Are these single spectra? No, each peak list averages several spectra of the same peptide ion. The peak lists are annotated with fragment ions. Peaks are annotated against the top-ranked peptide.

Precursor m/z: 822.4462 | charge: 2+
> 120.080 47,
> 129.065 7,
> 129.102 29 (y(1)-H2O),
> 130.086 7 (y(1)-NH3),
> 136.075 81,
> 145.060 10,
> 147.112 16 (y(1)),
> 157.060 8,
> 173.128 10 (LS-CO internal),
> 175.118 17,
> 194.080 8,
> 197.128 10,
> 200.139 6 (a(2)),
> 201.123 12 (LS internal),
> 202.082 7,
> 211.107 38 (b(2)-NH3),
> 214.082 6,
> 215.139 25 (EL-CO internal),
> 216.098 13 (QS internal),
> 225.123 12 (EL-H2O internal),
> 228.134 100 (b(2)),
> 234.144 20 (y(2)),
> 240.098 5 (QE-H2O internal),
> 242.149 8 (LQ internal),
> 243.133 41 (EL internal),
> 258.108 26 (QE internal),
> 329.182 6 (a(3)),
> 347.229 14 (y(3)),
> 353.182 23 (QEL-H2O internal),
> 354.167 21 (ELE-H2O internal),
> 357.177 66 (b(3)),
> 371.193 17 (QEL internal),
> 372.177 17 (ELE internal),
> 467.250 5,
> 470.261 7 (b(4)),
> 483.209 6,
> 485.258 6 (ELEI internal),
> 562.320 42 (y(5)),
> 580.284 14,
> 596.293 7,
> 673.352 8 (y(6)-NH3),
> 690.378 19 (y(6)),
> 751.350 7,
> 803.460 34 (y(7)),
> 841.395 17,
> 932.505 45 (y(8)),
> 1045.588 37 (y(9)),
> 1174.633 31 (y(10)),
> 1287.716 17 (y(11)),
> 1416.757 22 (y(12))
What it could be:
  VQELEIELQSQLSK (confidence 0.99)
Modified residues: none | Calculated monoisotopic mass: 1642.8778 Da | Intensity explained: 76% | Cleavages seen: 11 of 13 | Taxon: Homo sapiens

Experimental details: Sample species: Homo sapiens. Ion dissociation was performed by HCD.